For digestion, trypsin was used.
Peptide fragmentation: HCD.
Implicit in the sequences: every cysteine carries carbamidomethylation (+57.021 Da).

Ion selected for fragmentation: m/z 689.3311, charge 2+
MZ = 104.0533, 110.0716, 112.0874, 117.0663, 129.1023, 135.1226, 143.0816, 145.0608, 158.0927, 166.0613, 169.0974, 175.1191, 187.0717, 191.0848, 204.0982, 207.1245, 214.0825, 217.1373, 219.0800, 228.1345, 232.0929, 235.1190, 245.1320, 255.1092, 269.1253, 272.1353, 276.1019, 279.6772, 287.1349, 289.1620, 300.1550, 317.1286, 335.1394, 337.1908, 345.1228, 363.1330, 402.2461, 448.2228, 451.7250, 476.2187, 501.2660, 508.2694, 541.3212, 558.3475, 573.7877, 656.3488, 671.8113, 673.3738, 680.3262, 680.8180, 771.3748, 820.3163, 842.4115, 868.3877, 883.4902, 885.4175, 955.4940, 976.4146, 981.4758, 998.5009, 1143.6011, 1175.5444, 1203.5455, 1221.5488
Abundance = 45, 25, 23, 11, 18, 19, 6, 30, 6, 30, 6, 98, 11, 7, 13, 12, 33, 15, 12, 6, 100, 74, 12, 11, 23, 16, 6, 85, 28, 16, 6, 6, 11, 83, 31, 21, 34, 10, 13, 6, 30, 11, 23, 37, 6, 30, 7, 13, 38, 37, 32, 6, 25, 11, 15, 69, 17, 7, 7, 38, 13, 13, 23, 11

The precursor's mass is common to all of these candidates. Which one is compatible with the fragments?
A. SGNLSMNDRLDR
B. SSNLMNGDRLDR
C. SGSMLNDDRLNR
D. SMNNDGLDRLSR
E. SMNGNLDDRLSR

C
Match counts for b and y ions: 3 for A, 2 for B, 15 for C, 3 for D and 3 for E.

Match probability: 0.99
Annotation: imm. M at 104.0533, imm. R-NH3 at 112.0874, a2 at 117.0663, b2 at 145.0608, y1-NH3 at 158.0927, y1 at 175.1191, internal SM-CO at 191.0848, a3 at 204.0982, b3-H2O at 214.0825, internal ML-CO at 217.1373, internal SM at 219.0800, internal LN at 228.1345, b3 at 232.0929, internal ML at 245.1320, y2-NH3 at 272.1353, internal GSM at 276.1019, y2 at 289.1620, a4 at 335.1394, b4-H2O at 345.1228, b4 at 363.1330, y3 at 402.2461, a5 at 448.2228, y7++ at 451.7250, b5 at 476.2187, y8++ at 508.2694, y4-NH3 at 541.3212, y4 at 558.3475, y9++ at 573.7877, y5-NH3 at 656.3488, y5 at 673.3738, p-H2O++ at 680.3262, p-NH3++ at 680.8180, y6-NH3 at 771.3748, b8 at 820.3163, y7-NH3 at 885.4175, b9 at 976.4146, y8-NH3 at 998.5009, a11 at 1175.5444, b11 at 1203.5455